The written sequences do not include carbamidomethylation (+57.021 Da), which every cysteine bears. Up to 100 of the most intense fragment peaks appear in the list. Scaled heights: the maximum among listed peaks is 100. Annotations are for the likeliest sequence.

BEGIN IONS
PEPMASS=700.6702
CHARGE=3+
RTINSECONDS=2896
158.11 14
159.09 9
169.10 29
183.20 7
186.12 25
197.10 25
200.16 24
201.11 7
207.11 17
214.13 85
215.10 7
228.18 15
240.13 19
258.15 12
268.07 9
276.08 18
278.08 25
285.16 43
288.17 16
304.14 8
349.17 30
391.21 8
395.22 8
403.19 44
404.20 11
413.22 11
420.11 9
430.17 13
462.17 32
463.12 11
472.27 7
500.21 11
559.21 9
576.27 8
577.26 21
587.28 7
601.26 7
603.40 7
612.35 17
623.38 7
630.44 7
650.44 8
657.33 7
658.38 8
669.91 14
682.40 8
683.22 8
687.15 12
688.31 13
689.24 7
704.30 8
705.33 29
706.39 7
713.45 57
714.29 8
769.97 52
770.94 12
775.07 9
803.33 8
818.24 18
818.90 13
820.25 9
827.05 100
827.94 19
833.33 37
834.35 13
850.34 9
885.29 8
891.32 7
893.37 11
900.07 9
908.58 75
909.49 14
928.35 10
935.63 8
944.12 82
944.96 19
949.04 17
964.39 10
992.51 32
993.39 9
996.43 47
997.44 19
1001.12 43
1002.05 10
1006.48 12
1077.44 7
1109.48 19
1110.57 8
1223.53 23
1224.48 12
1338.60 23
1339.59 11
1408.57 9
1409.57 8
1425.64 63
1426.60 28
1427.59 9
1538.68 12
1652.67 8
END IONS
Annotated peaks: 276.08 is y2 +EK | 462.17 is y3 +W | 577.26 is y4 +D | 705.33 is y5 +Q | 833.33 is y6 +K | 996.43 is y7 +Y | 1109.48 is y8 +L | 1223.53 is y9 +N | 612.35 is y9^2 | 1338.60 is y10 +D | 669.91 is y10^2 | 1425.64 is y11 +S | 713.45 is y11^2 | 1538.68 is y12 +L | 769.97 is y12^2 | 1652.67 is y13 +N | 827.05 is y13^2 | 908.58 is y14^2 +Y | 944.12 is y15^2 +A | 1001.12 is y16^2 +N | 214.13 is b2 +VN | 285.16 is b3 +A | 258.15 is y2-18 | 559.21 is y4-18 | 688.31 is y5-17 | 603.40 is y9-18^2 | 1408.57 is y11-17 | 704.30 is y11-18^2 | 197.10 is b2-17 | 268.07 is b3-17 | 657.33 is b6-18 | 658.38 is b6-17 | 186.12 is a2 | 430.17 is b4-18 or b8-18^2 | 159.09 is immonium W | 463.12 is y3 iso1 | 689.24 is y5-17 iso1 | 706.39 is y5 iso1 | 834.35 is y6 iso1 | 997.44 is y7 iso1 | 1110.57 is y8 iso1 | 1224.48 is y9 iso1 | 1339.59 is y10 iso1 | 1409.57 is y11-17 iso1 | 1426.60 is y11 iso1
Candidates:
#1 VNAYNLSDNLYKQDWEK, probability 0.99
Mods: none
Formula: C94H138N24O31
Error: -3.4 ppm
Intensity explained: 63%
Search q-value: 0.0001
From protein: Nebulin (NEB, P20929)
Residues: 551-567
Observed mass: 2098.989 Da
Order not fixed by the main ion series: E16-K17

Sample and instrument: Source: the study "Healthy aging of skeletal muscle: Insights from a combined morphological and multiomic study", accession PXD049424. The sample was obtained from Homo sapiens. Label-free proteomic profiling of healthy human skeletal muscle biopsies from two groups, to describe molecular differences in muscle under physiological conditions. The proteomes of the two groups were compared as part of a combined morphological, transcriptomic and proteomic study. Sample details: material: skeletal muscle biopsy; clinical group: healthy (no neuromuscular disorder); extract: whole tissue protein lysate, tryptic digest. Protease used: trypsin. MS2 spectra: HCD, acquired on Orbitrap Fusion Lumos. MS2 resolution: low (0.5 m/z tolerance).